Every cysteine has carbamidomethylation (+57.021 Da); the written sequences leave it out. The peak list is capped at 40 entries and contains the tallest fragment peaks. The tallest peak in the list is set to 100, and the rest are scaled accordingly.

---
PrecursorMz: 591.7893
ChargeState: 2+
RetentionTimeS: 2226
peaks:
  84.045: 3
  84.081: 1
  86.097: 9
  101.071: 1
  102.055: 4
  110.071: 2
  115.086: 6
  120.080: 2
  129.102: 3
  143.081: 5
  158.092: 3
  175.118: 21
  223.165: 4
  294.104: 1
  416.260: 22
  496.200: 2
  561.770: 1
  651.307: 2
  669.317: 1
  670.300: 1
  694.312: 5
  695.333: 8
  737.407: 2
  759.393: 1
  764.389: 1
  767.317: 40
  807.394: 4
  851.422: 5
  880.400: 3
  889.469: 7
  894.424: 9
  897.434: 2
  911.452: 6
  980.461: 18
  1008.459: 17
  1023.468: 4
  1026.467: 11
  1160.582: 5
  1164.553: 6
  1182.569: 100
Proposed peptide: AAESLASDLQR with a sodium ion in place of a proton (+21.982 Da) (unlocalised), 0.90
Assignments:
| m/z | ion |
|---|---|
| 1182.569 | precursor |
| 767.317 | b8 |
| 416.260 | y3 |
| 175.118 | y1 |
| 980.461 | a10 |
| 1008.459 | b10 |
| 86.097 | immonium L/I |
| 889.469 | y8 |
| 115.086 | a2 |
| 143.081 | b2 |
| 1023.468 | y9-NH3 |
| 880.400 | b9 |
| 158.092 | y1-NH3 |
| 84.045 | immonium Q-NH3 |
| 101.071 | immonium Q |
| 294.104 | b3 |

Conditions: The sample comes from Schistosoma mansoni. The peptides come from proteins digested with trypsin. The experiment used Q Exactive HF as its mass spectrometer.